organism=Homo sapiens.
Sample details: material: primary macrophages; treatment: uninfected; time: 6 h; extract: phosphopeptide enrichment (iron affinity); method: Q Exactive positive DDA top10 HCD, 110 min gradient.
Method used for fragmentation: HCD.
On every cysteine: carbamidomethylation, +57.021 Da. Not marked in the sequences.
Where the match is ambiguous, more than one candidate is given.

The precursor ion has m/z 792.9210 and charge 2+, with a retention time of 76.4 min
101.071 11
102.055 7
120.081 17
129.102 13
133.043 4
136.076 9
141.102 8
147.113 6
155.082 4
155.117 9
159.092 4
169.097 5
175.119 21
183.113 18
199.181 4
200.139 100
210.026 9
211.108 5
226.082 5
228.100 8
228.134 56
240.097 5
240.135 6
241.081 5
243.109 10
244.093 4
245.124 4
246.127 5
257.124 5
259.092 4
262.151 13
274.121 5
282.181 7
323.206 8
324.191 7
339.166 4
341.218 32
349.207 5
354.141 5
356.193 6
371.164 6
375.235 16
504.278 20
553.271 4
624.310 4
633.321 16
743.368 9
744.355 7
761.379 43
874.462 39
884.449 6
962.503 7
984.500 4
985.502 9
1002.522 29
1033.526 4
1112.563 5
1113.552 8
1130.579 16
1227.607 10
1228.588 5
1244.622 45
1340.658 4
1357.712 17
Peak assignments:
a2	200.14
b2	228.13
y10	1244.62
y6	761.38
y7	874.46
b3	341.22
y8	1002.52
y1	175.12
y4	504.28
y11	1357.71
y9	1130.58
y5	633.32
y3	375.24
y2	262.15
immonium Q	101.07
internal NQ	243.11
y10-NH3	1227.61
y6-H2O	743.37
y8-NH3	985.50
b3-H2O	323.21
y9-NH3	1113.55
y6-NH3	744.36
b3-NH3	324.19
immonium E	102.06
internal LNQ	356.19
internal NQQ	371.16
y9-H2O	1112.56
internal QQ	257.12
internal EE-H2O	241.08
b2-NH3	211.11
y2-NH3	245.12
internal EE	259.09
Suggested sequence: NLLNQQIQEELSR
Confidence in the match: 0.99
Other candidates: n/a
PTMs: none; Formula: C66H113N21O24; Share of listed intensity explained: 74%; Protein's organism: Homo sapiens